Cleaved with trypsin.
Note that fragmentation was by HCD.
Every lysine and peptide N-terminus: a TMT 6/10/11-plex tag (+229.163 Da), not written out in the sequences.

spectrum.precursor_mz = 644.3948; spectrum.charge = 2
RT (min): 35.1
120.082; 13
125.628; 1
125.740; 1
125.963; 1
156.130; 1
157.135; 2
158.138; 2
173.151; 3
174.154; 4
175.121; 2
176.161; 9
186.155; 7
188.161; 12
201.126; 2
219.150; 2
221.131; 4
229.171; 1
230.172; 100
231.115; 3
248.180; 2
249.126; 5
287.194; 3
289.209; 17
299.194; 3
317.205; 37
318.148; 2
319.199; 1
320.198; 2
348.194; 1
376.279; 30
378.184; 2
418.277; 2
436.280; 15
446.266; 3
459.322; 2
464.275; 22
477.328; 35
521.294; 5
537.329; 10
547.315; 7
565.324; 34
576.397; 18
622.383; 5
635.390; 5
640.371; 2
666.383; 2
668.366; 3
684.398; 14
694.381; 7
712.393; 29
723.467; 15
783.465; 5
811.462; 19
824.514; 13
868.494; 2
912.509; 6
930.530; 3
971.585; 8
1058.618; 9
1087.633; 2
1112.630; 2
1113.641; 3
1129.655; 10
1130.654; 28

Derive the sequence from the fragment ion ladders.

With m/z 644.3948 and charge 2+, the precursor has a neutral mass of 1286.775 Da.

y series, C-terminal residue first, counted from water plus a proton (19.018):
y1 376.279: +357.261 = K(+229.16)
y2 477.328: +101.049 = T
y3 576.397: +99.069 = V
y4 723.467: +147.070 = F
y5 824.514: +101.047 = T
y6 971.585: +147.071 = F
Last y ion to whole peptide (MH+): 316.20 = S with the terminal +229.16

b series (read from the N-terminus; start 1.007, a proton):
b1 317.205: +316.198 = S with the terminal +229.16
b2 464.275: +147.070 = F
b3 565.324: +101.049 = T
b4 712.393: +147.069 = F
b5 811.462: +99.069 = V
b6 912.509: +101.047 = T
Delta (MH+ - H2O - last b): 357.26 = K(+229.16)

Sequence matched: SFTFVTK (theoretical mass 1286.764 Da).

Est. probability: 0.99
Fragment ions:
Imm-F	120.082
int(VT)	201.126
int(FT-CO)	221.131
tag ion	230.172
int(FT-H2O)	231.115
int(FT)	249.126
a1	289.209
b1	317.205
int(TFV)	348.194
y1	376.279
a2	436.280
b2-H2O	446.266
b2	464.275
y2	477.328
a3	537.329
b3-H2O	547.315
b3	565.324
y3	576.397
precursor-H2O++	635.390
a4	684.398
b4-H2O	694.381
b4	712.393
y4	723.467
a5	783.465
b5	811.462
y5	824.514
b6	912.509
y6	971.585